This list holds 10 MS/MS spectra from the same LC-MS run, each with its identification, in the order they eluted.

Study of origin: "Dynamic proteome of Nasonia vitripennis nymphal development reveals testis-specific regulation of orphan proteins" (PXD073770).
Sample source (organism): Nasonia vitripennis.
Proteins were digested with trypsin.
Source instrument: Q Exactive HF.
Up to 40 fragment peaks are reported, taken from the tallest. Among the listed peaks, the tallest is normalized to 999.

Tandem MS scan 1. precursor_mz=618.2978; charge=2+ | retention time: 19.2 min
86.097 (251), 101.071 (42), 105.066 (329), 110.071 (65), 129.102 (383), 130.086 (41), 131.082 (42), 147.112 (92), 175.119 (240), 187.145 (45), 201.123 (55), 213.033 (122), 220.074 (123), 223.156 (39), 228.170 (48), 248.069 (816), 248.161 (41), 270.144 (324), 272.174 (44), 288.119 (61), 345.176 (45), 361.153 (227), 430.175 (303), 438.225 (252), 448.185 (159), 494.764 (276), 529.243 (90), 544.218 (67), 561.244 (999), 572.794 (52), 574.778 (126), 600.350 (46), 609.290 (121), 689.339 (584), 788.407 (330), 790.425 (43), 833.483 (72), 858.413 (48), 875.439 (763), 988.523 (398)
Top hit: SC[+57.0215]LSVKPC[+57.0215]ER [99%]
PTMs: carbamidomethylation on C2 and carbamidomethylation on C8 | Error: +1.0 ppm
What each peak is: 175.12 y1; 561.24 y4; 689.34 y5; 345.18 y5 2+; 788.41 y6; 875.44 y7; 438.23 y7 2+; 988.52 y8; 494.76 y8 2+; 574.78 y9 2+; 248.07 b2; 361.15 b3; 448.19 b4; 544.22 y4-NH3; 858.41 y7-NH3; 430.18 b4-H2O; 529.24 b5-H2O; 220.07 a2; 609.29 precursor-H2O 2+; 201.12 internal LS; 228.17 internal VK; 86.10 immonium L/I

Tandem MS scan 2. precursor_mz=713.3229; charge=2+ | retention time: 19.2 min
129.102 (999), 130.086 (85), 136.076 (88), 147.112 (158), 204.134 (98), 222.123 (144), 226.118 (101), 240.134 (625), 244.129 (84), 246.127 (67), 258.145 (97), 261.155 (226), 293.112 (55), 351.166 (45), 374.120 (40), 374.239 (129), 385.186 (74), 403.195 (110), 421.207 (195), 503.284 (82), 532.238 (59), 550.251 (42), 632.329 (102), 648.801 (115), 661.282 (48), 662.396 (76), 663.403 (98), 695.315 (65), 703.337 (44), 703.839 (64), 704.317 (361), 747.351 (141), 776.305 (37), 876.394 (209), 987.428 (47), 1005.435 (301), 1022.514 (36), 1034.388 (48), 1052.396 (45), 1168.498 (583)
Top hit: EKYEEDEELNK [99%]
PTMs: none | Error: +0.4 ppm
What each peak is: 147.11 y1; 261.16 y2; 374.24 y3; 503.28 y4; 632.33 y5; 747.35 y6; 876.39 y7; 1005.44 y8; 1168.50 y9; 648.80 y10 2+; 258.15 b2; 421.21 b3; 550.25 b4; 1052.40 b8; 129.10 y1-H2O; 130.09 y1-NH3; 244.13 y2-NH3; 987.43 y8-H2O; 240.13 b2-H2O; 403.20 b3-H2O; 532.24 b4-H2O; 661.28 b5-H2O; 776.31 b6-H2O; 1034.39 b8-H2O; 704.32 precursor-H2O 2+; 293.11 internal YE; 374.12 internal EED; 136.08 immonium Y

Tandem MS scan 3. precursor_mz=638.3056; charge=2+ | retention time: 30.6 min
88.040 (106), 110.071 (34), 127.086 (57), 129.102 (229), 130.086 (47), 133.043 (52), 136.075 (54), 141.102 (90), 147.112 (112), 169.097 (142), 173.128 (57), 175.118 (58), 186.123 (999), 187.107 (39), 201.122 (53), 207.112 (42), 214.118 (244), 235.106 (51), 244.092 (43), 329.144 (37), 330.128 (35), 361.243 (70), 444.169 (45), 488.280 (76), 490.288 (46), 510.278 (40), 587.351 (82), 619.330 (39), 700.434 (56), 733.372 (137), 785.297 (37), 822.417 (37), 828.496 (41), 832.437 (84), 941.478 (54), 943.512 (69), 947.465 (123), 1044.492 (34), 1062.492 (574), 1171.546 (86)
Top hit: NVDDVNEETIK [99%]
PTMs: none | Error: -1.9 ppm
What each peak is: 147.11 y1; 361.24 y3; 490.29 y4; 619.33 y5; 733.37 y6; 832.44 y7; 947.47 y8; 1062.49 y9; 214.12 b2; 329.14 b3; 444.17 b4; 129.10 y1-H2O; 130.09 y1-NH3; 186.12 a2; 244.09 internal NE; 330.13 internal VDD; 88.04 immonium D

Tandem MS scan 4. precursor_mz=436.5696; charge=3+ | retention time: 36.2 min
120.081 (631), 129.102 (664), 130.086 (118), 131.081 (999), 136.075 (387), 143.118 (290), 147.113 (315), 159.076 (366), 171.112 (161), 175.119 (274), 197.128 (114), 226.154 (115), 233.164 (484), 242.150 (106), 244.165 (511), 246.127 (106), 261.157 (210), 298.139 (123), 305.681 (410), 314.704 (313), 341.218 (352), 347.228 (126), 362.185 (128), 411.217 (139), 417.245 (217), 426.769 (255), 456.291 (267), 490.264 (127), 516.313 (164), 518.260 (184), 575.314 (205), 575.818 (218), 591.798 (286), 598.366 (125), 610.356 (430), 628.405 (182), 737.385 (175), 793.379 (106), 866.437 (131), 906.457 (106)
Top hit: SAGLLEHNELPK [99%]
PTMs: none | Error: -0.9 ppm
What each peak is: 147.11 y1; 244.17 y2; 737.39 y6; 866.44 y7; 490.26 y8 2+; 575.31 y10 2+; 159.08 b2; 129.10 y1-H2O; 130.09 y1-NH3; 226.15 y2-H2O; 131.08 a2; 242.15 internal AGL; 575.82 y10 2+ isotope

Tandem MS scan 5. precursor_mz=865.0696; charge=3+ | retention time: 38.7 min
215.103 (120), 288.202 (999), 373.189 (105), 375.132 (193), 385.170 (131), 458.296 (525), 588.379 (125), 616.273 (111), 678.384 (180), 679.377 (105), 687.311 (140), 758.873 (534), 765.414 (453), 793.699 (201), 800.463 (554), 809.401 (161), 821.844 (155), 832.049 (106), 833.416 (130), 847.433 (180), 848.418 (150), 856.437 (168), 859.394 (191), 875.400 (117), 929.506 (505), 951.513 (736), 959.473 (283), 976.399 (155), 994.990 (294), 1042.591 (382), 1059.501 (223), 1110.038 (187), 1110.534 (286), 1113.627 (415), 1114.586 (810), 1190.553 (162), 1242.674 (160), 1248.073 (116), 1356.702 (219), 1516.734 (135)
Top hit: VDC[+57.0215]TEAGKDTC[+57.0215]NKYSVSGYPTLK [99%]
PTMs: carbamidomethylation on C3 and carbamidomethylation on C11 | Error: +1.3 ppm
What each peak is: 458.30 y4; 678.38 y6; 765.41 y7; 951.51 y9; 1114.59 y10; 1242.67 y11; 1356.70 y12; 1516.73 y13; 758.87 y13 2+; 809.40 y14 2+; 959.47 y17 2+; 994.99 y18 2+; 1059.50 y19 2+; 1110.04 y20 2+; 793.70 y21 3+; 832.05 y22 3+; 215.10 b2; 375.13 b3; 976.40 b9; 821.84 b14 2+; 859.39 precursor-NH3 3+; 1110.53 y20 2+ isotope

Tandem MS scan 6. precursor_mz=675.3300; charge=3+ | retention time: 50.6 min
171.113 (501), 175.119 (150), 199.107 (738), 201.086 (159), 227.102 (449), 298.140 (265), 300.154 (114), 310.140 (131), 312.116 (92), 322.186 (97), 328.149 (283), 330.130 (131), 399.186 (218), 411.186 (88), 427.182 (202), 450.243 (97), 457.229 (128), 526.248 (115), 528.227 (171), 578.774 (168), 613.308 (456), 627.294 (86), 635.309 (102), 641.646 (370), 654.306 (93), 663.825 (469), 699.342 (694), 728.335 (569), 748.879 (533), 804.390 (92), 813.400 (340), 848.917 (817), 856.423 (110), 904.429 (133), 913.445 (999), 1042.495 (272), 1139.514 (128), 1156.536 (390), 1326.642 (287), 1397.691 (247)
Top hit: TPEAEVAGLNEGKDYQFR [99%]
PTMs: none | Error: +1.7 ppm
What each peak is: 175.12 y1; 322.19 y2; 450.24 y3; 613.31 y4; 728.34 y5; 856.42 y6; 913.45 y7; 457.23 y7 2+; 1042.50 y8; 1156.54 y9; 578.77 y9 2+; 635.31 y10 2+; 1326.64 y11; 663.83 y11 2+; 1397.69 y12; 699.34 y12 2+; 748.88 y13 2+; 813.40 y14 2+; 848.92 y15 2+; 641.65 y17 3+; 199.11 b2; 328.15 b3; 399.19 b4; 528.23 b5; 627.29 b6; 1139.51 y9-NH3; 804.39 y14-H2O 2+; 904.43 y16-H2O 2+; 310.14 b3-H2O; 171.11 a2; 300.15 a3; 201.09 internal EA; 227.10 internal PE; 298.14 internal PEA; 312.12 internal EAE-H2O; 330.13 internal EAE; 427.18 internal PEAE; 526.25 internal PEAEV

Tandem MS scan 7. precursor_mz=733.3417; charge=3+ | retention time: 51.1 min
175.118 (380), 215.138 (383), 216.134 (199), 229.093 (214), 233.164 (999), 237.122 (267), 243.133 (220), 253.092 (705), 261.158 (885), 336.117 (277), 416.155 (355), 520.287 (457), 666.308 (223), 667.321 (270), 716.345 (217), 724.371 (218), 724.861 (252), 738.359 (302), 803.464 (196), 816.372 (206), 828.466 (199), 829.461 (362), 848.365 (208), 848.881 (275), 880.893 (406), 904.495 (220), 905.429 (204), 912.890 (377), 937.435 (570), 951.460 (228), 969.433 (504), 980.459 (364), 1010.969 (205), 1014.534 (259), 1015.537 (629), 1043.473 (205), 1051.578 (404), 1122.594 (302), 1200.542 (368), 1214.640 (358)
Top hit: IFLEEYDKYAAM[+15.9949]M[+15.9949]KEER [90%]
PTMs: oxidation on M12 and oxidation on M13 | Error: -1.8 ppm
What each peak is: 175.12 y1; 848.37 y13 2+; 912.89 y14 2+; 969.43 y15 2+; 261.16 b2; 816.37 y13-CH4SO 2+; 880.89 y14-CH4SO 2+; 937.44 y15-CH4SO 2+; 233.16 a2

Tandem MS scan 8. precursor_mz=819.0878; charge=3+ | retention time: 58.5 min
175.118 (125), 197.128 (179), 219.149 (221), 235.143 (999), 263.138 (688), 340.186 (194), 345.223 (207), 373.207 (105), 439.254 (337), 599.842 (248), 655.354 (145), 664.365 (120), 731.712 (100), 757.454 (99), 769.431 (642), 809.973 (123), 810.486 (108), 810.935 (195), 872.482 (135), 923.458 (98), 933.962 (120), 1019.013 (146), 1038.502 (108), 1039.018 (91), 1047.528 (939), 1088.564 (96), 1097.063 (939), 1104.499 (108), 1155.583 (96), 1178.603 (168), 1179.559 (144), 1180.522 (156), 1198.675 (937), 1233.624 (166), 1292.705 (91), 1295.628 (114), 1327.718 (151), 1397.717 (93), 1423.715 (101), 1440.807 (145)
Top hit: VYVGGLNESIKKEDLQMQFEK [90%]
PTMs: none | Error: -2.0 ppm
What each peak is: 923.46 y7; 1038.50 y8; 1295.63 y10; 1423.72 y11; 933.96 y15 2+; 1019.01 y17 2+; 1047.53 y18 2+; 1097.06 y19 2+; 731.71 y19 3+; 1178.60 y20 2+; 263.14 b2; 1039.02 y18-NH3 2+; 1088.56 y19-NH3 2+; 235.14 a2
Likely interfering peptide: VPIEPTKDALLDVAR (2+, m/z 818.97): 175.12 y1; 197.13 b2; 345.22 y3; 439.25 b4; 757.45 y7; 872.48 y8; 1198.68 y11; 1292.71 b12; 1327.72 y12; 1440.81 y13

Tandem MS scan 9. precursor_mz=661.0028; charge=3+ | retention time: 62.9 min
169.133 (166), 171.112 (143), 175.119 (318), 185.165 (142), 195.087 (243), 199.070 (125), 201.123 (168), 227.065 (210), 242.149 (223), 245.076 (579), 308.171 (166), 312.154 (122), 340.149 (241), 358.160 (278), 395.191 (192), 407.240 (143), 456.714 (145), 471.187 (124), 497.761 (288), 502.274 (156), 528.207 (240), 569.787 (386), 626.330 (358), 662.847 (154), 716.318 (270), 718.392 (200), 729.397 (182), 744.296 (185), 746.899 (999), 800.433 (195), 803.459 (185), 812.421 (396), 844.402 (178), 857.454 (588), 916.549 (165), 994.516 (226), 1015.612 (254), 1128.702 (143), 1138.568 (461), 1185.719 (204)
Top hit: EDLMGLAIGSHGANIQQAR [99%]
PTMs: none | Error: +0.9 ppm
What each peak is: 175.12 y1; 502.27 y4; 729.40 y6; 800.43 y7; 857.45 y8; 994.52 y9; 497.76 y9 2+; 1138.57 y11; 569.79 y11 2+; 626.33 y12 2+; 718.39 y14 2+; 746.90 y15 2+; 812.42 y16 2+; 245.08 b2; 358.16 b3; 227.07 b2-H2O; 340.15 b3-H2O; 471.19 b4-H2O; 528.21 b5-H2O; 171.11 internal GL; 242.15 internal IQ
Likely interfering peptide: HGIVIVSSILER (2+, m/z 661.89): 195.09 b2; 308.17 b3; 407.24 b4; 803.46 y7; 916.55 y8; 1015.61 y9; 1128.70 y10; 1185.72 y11

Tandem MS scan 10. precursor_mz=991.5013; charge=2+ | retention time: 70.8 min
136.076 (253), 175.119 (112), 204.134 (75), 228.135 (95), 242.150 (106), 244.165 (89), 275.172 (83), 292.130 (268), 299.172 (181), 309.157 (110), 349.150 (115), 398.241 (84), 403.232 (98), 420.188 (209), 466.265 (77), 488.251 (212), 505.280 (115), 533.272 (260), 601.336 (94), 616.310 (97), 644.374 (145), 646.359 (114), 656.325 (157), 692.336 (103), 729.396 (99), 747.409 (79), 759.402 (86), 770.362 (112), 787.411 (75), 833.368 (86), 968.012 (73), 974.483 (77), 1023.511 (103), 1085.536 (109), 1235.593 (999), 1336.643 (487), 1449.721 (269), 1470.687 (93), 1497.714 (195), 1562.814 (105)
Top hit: AGYQLLTPDTYDQIQAGK [99%]
PTMs: none | Error: +4.4 ppm
What each peak is: 204.13 y2; 275.17 y3; 403.23 y4; 644.37 y6; 759.40 y7; 1023.51 y9; 1235.59 y11; 1336.64 y12; 1449.72 y13; 1562.81 y14; 292.13 b3; 420.19 b4; 533.27 b5; 646.36 b6; 747.41 b7; 729.40 b7-H2O; 505.28 a5; 242.15 internal QL; 349.15 internal GYQ; 136.08 immonium Y